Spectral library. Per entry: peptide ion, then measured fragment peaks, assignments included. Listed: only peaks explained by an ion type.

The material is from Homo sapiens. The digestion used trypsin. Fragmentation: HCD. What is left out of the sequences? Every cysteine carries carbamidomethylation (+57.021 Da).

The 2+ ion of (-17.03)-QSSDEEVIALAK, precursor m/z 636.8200
129.103, 462 y1-18
130.087, 173 y1-17
147.113, 594 y1
201.124, 542 y2-17
218.151, 653 y2
245.079, 183 int. DE
258.109, 1000 a3
286.105, 242 b3
331.234, 271 y3
383.123, 141 b4-18
401.132, 484 b4
402.272, 898 y4
515.355, 691 y5
614.425, 809 y6
641.210, 150 b6-18
743.473, 661 y7
Probability correct: 0.99

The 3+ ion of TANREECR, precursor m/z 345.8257
102.055, 44 imm. E
112.087, 161 imm. R-17
145.097, 356 a2
155.081, 44 b2-18
158.092, 184 y1-17
173.092, 126 b2
175.119, 907 y1
318.122, 47 y2-17
335.149, 226 y2
366.657, 47 y5-17^2
423.679, 141 y6-17^2
432.192, 664 y6^2
459.196, 84 y7-17^2
464.192, 55 y3
467.711, 1000 y7^2
529.235, 70 int. NREE
593.231, 85 y4
732.302, 44 y5-17
Probability correct: 0.99

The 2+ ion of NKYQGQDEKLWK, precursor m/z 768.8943
129.102, 1000 y1-18
130.086, 68 y1-17
136.076, 112 imm. Y
147.113, 212 y1
159.092, 209 imm. W
225.135, 296 b2-18
226.119, 743 b2-17
243.145, 646 b2
245.077, 62 int. DE
292.128, 52 int. YQ
333.192, 615 y2
388.197, 289 b3-18
389.186, 241 b3-17
406.208, 575 b3
430.156, 63 int. GQDE
446.275, 269 y3
517.240, 84 b4-17
574.374, 193 y4
647.829, 62 y10^2
703.413, 230 y5
760.380, 267 prec-17^2
818.448, 74 y6
834.385, 85 b7
1003.526, 590 y8
1113.561, 69 y9-18
1114.549, 455 y9-17
1131.574, 102 y9
1186.590, 121 b10-18
1187.574, 117 b10-17
1294.648, 642 y10
Probability correct: 0.99